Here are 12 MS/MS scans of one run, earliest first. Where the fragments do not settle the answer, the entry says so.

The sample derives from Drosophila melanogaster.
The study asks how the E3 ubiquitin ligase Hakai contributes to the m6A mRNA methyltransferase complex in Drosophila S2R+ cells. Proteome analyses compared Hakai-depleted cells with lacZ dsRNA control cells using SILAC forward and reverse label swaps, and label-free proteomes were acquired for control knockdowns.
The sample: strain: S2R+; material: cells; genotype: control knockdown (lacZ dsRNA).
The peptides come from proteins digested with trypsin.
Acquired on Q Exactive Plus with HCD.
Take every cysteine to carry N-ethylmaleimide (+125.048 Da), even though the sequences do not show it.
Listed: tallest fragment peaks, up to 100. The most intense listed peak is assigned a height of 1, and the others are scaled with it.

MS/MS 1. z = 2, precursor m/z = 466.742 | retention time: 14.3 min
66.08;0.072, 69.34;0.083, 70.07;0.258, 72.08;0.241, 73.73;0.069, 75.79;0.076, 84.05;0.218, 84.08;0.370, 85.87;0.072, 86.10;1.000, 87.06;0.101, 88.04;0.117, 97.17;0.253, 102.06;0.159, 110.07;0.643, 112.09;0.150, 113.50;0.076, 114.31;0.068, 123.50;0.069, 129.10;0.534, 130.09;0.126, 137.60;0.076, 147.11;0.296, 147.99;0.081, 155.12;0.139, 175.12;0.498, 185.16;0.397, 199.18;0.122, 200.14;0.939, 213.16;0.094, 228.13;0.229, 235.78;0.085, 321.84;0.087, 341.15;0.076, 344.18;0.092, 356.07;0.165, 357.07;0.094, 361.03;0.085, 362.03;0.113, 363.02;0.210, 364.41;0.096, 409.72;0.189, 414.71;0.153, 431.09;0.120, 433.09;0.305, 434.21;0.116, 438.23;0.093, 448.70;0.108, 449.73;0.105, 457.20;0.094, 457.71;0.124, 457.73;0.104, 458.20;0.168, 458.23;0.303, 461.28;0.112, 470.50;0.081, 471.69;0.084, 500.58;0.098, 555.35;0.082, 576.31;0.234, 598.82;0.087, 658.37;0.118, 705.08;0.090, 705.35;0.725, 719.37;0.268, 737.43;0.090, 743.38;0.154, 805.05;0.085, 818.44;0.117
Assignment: NLEDGTKR (leaning)
Peak annotations: E-H2O immonium (84.05) | K-NH3 immonium (84.08) | L/I immonium (86.10) | a1 (87.06) | D immonium (88.04) | E immonium (102.06) | R-NH3 immonium (112.09) | y1 (175.12) | a2 (200.14) | b2 (228.13) | y6-H2O++ (344.18) | y7++ (409.72) | p-H2O++ (457.73) | p-NH3++ (458.23) | y4 (461.28) | y5 (576.31) | y6 (705.35) | y7 (818.44)

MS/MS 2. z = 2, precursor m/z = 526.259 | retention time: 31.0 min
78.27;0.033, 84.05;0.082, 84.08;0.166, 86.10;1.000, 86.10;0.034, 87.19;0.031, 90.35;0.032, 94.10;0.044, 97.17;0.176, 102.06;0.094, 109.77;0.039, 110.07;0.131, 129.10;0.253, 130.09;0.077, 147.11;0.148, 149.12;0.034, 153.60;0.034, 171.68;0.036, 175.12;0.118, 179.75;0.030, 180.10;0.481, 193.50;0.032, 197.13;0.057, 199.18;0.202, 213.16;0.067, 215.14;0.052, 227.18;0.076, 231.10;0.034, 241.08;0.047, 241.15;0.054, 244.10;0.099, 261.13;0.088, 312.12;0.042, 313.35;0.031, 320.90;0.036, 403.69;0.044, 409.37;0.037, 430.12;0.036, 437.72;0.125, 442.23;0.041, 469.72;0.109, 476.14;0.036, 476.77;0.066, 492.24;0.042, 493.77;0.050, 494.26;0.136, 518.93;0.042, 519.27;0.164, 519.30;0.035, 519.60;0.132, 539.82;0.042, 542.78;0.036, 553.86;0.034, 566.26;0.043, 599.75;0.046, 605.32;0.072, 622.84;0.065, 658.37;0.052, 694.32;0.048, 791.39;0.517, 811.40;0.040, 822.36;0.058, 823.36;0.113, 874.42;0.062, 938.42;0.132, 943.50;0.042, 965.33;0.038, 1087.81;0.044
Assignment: IM(+15.99)GELNSGSK (leaning)
Peak annotations: E-H2O immonium (84.05) | K-NH3 immonium (84.08) | L/I immonium (86.10) | E immonium (102.06) | y1-H2O (129.10) | y1-NH3 (130.09) | y1 (147.11) | b2-CH4SO (197.13) | b2 (261.13) | y9-CH4SO++ (437.72) | y9++ (469.72) | y5 (492.24) | p-CH4SO++ (494.26) | y6 (605.32) | y8 (791.39) | y9 (938.42)

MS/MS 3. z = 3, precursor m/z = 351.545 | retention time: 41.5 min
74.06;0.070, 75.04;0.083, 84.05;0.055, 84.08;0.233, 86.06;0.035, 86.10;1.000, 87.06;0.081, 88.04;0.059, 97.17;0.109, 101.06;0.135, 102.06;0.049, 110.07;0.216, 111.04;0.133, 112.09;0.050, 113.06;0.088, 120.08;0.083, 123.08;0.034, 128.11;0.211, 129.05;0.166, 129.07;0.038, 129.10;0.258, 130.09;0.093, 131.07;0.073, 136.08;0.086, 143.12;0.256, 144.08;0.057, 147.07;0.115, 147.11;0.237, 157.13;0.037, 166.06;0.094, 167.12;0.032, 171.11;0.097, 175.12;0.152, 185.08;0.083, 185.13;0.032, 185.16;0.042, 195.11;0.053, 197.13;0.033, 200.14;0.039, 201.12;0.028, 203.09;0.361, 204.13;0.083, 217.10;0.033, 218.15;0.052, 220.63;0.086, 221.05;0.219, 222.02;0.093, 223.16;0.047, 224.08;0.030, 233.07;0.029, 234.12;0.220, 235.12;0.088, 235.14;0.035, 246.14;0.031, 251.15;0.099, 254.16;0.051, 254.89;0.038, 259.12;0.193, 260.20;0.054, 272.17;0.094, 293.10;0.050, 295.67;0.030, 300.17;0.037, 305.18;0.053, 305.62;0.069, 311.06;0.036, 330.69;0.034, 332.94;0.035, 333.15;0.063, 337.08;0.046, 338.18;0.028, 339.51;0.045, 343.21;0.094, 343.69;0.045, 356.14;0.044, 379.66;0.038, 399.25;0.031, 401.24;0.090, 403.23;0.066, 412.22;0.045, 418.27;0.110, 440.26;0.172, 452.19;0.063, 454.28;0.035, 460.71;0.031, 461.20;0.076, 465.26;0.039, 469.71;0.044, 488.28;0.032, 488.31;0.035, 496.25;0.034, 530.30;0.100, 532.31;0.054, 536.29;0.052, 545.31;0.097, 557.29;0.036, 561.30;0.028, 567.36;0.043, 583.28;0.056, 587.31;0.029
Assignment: RPPNAVLSAK (fairly confident)
Peak annotations: y1++ (74.06) | K-NH3 immonium (84.08) | L/I immonium (86.10) | N immonium (87.06) | R-NH3 immonium (112.09) | y1-H2O (129.10) | y1-NH3 (130.09) | y1 (147.11) | y2-H2O (200.14) | y2-NH3 (201.12) | y2 (218.15) | b2 (254.16) | y3 (305.18) | y4-NH3 (401.24) | y4 (418.27) | b4 (465.26) | b5 (536.29)

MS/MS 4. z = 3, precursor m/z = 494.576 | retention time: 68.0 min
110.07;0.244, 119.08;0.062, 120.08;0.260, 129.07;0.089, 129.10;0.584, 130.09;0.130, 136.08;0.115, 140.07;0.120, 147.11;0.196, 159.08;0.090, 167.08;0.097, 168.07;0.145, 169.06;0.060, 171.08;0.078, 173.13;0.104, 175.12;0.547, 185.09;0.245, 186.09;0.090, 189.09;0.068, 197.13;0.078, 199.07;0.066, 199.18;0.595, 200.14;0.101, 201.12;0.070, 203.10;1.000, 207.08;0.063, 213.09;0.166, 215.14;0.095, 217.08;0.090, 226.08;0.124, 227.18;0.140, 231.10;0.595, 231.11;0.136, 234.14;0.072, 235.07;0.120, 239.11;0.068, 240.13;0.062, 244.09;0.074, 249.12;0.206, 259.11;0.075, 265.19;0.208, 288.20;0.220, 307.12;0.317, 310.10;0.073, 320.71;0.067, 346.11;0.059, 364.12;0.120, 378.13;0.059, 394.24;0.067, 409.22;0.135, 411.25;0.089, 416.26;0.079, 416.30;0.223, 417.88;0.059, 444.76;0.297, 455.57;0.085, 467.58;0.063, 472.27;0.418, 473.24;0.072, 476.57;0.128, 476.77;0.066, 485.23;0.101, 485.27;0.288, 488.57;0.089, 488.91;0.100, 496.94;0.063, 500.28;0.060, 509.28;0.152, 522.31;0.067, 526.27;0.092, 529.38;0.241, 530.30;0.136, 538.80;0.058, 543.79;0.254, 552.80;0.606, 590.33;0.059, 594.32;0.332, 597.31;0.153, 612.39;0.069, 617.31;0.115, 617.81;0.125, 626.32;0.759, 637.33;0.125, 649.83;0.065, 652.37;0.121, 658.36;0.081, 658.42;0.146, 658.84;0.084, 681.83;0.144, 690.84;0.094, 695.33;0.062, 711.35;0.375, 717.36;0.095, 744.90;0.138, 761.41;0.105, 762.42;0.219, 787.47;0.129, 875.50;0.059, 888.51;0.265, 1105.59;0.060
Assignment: no peptide assigned
Some peaks fit a peptide that may have been co-isolated: HTVALDADQNQIR (3+, m/z 494.26): y1 (175.12) | b2 (239.11) | y2 (288.20) | b4 (409.22) | y3 (416.26) | b5 (522.31) | y4 (530.30) | b6 (637.33) | y5 (658.36)

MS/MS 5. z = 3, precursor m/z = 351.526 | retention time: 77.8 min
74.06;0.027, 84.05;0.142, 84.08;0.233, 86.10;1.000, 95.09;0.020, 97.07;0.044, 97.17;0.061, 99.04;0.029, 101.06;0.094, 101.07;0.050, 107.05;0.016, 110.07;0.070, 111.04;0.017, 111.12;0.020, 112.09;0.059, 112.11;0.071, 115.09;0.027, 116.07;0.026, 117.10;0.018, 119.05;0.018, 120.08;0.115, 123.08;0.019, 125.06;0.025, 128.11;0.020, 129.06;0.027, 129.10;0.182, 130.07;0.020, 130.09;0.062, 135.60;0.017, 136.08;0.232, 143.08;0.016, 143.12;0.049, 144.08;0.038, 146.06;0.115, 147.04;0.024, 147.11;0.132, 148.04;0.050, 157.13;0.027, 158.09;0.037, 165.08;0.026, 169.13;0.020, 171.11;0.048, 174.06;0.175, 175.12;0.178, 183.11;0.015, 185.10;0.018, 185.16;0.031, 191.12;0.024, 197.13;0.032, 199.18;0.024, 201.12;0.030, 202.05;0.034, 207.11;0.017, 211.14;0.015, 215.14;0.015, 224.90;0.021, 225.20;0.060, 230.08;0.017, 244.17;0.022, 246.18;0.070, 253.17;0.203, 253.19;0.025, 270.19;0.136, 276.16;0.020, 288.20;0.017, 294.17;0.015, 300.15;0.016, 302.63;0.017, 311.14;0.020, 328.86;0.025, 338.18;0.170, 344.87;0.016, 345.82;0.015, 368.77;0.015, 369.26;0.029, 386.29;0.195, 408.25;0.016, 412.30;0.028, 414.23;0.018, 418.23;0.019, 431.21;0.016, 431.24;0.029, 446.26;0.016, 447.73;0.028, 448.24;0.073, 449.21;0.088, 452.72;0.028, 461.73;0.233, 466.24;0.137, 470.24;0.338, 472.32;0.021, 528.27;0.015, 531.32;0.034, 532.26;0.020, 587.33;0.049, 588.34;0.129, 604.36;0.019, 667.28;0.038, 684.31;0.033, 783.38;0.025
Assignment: unknown

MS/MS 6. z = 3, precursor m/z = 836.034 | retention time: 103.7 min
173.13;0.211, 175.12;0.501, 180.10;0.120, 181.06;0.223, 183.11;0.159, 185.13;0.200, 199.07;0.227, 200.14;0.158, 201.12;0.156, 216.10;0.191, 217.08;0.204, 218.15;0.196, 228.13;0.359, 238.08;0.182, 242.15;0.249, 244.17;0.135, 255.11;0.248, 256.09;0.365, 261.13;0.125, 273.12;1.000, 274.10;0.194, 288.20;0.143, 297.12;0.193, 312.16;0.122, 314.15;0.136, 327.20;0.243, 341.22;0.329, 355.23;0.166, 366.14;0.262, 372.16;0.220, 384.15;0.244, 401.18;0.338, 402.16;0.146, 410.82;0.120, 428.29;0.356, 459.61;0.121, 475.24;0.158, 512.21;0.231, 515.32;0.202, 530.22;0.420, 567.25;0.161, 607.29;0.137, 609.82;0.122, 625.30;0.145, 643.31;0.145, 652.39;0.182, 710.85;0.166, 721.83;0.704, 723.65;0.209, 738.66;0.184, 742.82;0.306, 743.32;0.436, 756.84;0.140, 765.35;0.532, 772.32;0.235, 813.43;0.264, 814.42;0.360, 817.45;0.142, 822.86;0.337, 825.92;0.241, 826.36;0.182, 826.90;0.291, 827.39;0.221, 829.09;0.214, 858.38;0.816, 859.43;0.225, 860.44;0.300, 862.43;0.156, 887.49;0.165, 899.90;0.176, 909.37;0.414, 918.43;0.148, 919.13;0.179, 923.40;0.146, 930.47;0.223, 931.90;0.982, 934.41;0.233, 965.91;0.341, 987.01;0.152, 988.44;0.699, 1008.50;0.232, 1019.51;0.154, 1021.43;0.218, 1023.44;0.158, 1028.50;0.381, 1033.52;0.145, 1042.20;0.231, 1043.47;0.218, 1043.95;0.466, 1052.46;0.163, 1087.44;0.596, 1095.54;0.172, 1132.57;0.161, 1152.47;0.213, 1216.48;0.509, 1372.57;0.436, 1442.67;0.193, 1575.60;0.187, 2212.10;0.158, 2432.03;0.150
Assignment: no peptide assigned

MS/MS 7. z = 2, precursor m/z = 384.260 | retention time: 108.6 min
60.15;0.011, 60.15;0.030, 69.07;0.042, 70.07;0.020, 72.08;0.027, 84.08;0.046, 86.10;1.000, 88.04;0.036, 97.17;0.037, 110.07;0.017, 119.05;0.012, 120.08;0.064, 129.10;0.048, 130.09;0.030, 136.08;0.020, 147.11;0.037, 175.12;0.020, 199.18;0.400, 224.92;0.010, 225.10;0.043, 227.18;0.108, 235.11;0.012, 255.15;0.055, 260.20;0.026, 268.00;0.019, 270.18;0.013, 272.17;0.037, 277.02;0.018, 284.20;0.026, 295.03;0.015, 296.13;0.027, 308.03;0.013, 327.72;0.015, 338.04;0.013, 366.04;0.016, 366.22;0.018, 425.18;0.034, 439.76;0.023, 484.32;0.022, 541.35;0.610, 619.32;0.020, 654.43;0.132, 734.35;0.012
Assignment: ILGVLPR (leaning)
Peak annotations: P immonium (70.07) | V immonium (72.08) | L/I immonium (86.10) | y1 (175.12) | a2 (199.18) | b2 (227.18) | y2-NH3 (255.15) | int. LGV (270.18) | y2 (272.17) | b3 (284.20) | y6++ (327.72) | y4 (484.32) | y5 (541.35) | y6 (654.43)

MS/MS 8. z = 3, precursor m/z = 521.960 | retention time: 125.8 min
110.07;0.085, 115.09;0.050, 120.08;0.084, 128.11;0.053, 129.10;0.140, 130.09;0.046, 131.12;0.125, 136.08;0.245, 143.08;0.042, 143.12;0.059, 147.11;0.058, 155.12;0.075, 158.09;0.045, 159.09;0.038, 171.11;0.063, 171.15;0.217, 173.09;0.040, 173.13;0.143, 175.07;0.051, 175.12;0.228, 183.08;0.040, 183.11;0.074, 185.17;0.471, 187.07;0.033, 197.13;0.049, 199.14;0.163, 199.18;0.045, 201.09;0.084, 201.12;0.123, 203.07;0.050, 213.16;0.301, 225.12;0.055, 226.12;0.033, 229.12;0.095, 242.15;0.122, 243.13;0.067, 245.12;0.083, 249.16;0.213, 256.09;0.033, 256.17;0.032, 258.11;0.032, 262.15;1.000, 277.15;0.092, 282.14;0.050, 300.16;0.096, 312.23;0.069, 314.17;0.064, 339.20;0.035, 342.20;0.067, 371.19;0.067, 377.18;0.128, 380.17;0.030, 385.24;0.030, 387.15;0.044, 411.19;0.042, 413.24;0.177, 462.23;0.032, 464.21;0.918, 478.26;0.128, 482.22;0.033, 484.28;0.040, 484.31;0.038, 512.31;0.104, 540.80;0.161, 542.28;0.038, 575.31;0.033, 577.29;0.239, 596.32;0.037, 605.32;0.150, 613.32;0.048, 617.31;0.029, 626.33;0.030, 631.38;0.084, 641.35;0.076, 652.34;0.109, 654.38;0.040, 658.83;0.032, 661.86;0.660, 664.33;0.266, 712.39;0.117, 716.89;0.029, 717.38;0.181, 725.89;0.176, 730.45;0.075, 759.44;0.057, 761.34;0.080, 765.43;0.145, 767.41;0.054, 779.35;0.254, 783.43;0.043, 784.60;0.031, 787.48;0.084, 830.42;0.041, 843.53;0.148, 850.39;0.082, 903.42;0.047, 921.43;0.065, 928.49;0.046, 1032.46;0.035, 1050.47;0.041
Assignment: IQIEGYRPGLYVR (fairly confident)
Peak annotations: Y immonium (136.08) | y1-NH3 (158.09) | y1 (175.12) | b2-NH3 (225.12) | b2 (242.15) | b4 (484.28) | y9++ (540.80) | y10++ (605.32) | y11++ (661.86) | y12-H2O++ (716.89) | y12-NH3++ (717.38) | y12++ (725.89)

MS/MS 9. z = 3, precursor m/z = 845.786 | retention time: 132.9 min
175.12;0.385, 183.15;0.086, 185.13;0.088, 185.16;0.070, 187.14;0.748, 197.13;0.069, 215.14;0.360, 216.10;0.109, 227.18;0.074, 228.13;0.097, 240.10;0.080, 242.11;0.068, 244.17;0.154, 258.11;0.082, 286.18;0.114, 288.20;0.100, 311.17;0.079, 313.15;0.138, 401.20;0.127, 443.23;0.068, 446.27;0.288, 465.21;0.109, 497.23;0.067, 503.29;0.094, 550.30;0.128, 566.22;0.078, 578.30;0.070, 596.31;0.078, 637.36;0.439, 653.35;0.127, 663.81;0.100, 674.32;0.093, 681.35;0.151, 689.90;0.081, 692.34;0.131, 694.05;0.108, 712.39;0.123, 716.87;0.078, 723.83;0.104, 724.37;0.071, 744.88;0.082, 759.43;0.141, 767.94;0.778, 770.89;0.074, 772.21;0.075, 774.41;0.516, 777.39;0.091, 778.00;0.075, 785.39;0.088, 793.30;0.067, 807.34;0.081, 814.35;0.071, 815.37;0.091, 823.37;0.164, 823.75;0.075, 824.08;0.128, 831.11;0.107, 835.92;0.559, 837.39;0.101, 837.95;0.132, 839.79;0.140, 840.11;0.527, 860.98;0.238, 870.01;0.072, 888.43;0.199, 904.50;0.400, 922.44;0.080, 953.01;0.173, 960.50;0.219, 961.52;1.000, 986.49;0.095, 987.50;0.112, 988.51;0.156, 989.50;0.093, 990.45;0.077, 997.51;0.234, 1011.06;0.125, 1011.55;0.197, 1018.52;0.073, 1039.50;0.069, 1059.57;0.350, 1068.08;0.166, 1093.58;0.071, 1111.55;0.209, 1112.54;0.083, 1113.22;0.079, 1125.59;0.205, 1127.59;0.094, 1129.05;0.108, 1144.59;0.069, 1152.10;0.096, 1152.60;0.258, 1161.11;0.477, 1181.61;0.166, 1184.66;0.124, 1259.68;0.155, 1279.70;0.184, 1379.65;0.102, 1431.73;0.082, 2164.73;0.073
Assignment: TIADNVNSWPASGEVTLRPRPVR (fairly confident)
Peak annotations: y1 (175.12) | int. IA (185.13) | a2 (187.14) | b2-H2O (197.13) | b2 (215.14) | int. ASG (216.10) | b3 (286.18) | int. PASG (313.15) | b4 (401.20) | b5-H2O (497.23) | b6-H2O (596.31) | y14-NH3++ (759.43) | y14++ (767.94) | y21+++ (774.41) | p-H2O+++ (839.79) | p-NH3+++ (840.11) | y15++ (860.98) | y16++ (904.50) | y17-NH3++ (953.01) | y17++ (961.52) | y18++ (1011.06) | y18++ iso1 (1011.55) | y19-NH3++ (1059.57) | y19++ (1068.08) | y20++ (1125.59) | y21-H2O++ (1152.10) | y21-NH3++ (1152.60) | y21++ (1161.11)

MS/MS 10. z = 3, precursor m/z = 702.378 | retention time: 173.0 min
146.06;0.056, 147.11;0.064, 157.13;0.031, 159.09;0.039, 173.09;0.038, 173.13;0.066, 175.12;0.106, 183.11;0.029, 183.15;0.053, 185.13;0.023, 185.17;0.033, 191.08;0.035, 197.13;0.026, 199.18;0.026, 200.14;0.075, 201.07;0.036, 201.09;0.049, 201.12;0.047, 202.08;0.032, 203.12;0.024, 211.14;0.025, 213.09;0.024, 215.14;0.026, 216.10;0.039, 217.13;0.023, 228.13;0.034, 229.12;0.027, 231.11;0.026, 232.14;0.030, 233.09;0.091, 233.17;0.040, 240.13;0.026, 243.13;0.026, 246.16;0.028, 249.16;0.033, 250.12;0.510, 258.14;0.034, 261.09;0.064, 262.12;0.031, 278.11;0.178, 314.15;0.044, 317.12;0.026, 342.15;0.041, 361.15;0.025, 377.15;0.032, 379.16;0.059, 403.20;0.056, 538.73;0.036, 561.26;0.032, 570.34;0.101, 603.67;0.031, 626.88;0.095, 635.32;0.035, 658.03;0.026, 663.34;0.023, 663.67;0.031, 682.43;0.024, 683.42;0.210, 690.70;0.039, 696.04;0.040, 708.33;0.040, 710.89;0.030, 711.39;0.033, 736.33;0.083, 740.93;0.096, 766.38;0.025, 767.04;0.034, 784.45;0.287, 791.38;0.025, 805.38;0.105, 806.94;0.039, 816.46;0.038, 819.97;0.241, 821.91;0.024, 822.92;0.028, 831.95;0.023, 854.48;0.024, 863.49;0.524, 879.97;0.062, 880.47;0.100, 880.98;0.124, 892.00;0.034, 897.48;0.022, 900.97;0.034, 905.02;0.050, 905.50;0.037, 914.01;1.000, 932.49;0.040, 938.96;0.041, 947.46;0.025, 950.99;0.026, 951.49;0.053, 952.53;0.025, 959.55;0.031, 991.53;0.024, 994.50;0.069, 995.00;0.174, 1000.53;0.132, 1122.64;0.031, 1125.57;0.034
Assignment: unassigned

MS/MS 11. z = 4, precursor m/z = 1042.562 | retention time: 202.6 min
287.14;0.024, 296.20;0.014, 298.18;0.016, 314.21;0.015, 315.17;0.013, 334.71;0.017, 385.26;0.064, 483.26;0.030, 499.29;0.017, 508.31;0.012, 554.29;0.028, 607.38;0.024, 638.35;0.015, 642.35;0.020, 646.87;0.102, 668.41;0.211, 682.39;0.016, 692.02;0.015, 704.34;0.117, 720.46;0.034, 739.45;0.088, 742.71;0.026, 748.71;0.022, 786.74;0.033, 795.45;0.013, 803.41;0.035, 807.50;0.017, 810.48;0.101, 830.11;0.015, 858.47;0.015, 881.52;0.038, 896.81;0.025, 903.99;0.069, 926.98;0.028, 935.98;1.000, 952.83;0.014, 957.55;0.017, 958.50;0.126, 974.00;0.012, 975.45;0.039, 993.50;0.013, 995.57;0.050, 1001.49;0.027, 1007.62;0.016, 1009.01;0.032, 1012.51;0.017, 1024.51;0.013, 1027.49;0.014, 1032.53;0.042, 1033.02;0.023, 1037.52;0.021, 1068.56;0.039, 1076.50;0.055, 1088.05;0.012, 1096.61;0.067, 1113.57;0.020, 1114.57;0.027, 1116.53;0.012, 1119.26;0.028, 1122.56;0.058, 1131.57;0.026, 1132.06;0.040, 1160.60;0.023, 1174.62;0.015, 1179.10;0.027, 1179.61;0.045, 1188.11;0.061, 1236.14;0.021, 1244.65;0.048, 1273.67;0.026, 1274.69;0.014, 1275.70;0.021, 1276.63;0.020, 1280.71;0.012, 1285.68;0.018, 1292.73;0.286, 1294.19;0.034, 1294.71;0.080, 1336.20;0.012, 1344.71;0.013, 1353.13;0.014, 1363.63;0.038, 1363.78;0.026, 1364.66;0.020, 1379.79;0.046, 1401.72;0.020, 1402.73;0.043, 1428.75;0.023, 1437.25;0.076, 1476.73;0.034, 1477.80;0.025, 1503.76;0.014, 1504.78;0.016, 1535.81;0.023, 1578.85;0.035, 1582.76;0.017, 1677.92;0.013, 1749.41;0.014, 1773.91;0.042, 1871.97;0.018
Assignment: none found
Some peaks fit a peptide that may have been co-isolated: VLPPSLLSSLTGDVPSM(+15.99)TPR (2+, m/z 1042.06): b6 (607.38) | y6 (704.34) | b7 (720.46) | y7 (803.41) | b8 (807.50) | y9 (975.45) | b10 (1007.62) | y10 (1076.50) | y12 (1276.63) | b13 (1280.71) | b14 (1379.79) | y14 (1476.73) | y17 (1773.91)

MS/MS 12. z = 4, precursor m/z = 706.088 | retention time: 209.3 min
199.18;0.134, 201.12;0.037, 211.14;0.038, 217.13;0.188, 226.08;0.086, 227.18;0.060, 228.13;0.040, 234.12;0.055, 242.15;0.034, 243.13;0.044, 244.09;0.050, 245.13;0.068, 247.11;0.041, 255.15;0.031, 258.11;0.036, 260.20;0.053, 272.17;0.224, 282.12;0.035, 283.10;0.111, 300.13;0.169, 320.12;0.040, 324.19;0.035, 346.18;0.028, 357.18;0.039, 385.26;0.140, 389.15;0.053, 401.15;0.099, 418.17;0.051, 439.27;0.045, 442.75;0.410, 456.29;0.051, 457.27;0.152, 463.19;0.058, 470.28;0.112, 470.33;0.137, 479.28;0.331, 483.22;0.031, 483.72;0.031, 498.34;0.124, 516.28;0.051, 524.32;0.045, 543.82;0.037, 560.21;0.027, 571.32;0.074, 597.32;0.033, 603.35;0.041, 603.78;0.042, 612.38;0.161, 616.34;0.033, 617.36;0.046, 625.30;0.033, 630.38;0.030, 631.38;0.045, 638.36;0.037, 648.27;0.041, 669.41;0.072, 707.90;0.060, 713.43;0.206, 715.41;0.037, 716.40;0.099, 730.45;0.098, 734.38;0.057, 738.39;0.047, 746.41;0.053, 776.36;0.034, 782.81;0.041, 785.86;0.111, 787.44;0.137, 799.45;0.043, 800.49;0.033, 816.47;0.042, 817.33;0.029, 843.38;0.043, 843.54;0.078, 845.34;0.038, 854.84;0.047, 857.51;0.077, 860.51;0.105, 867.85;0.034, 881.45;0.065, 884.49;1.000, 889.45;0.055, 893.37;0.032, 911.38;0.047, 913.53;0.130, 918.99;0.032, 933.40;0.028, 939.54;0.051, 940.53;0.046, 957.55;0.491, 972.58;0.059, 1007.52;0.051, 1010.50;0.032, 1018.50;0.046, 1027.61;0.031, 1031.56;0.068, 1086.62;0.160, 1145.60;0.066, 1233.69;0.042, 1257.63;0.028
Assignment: unassigned